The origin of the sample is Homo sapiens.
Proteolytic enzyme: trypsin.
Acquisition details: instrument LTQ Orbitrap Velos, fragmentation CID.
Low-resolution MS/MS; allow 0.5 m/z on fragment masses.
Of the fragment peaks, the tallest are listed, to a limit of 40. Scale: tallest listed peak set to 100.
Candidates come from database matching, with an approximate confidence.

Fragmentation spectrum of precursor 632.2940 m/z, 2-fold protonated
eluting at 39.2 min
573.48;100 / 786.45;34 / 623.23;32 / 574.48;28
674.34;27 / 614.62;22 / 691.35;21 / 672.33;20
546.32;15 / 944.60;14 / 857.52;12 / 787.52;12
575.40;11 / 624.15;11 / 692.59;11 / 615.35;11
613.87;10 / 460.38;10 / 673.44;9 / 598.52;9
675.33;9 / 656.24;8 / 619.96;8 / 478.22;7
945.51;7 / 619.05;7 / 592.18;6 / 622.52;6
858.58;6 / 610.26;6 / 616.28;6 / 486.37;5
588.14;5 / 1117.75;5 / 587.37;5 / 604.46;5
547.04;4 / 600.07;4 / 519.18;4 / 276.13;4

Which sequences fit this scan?
GDFSANVPEAEK (0.99)

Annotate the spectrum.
[(276.13, "y(2)"), (478.22, "b(5)"), (546.32, "y(10)²⁺"), (573.48, "y(5)"), (574.48, "y(5) iso1"), (592.18, "b(6)"), (623.23, "precursor-H2O²⁺"), (672.33, "y(6)"), (673.44, "y(6) iso1"), (674.34, "b(7)-NH3"), (675.33, "b(7)-NH3 iso1"), (691.35, "b(7)"), (786.45, "y(7)"), (787.52, "y(7) iso1"), (857.52, "y(8)"), (858.58, "y(8) iso1"), (944.60, "y(9)"), (945.51, "y(9) iso1")]

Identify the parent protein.
Methylcytosine dioxygenase TET1 (TET1, Q8NFU7), residues 724 to 735.

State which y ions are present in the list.
y2, y5, y6, y7, y8, y9 and y10.

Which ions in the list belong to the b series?
b5, b6 and b7.

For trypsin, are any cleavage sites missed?
None.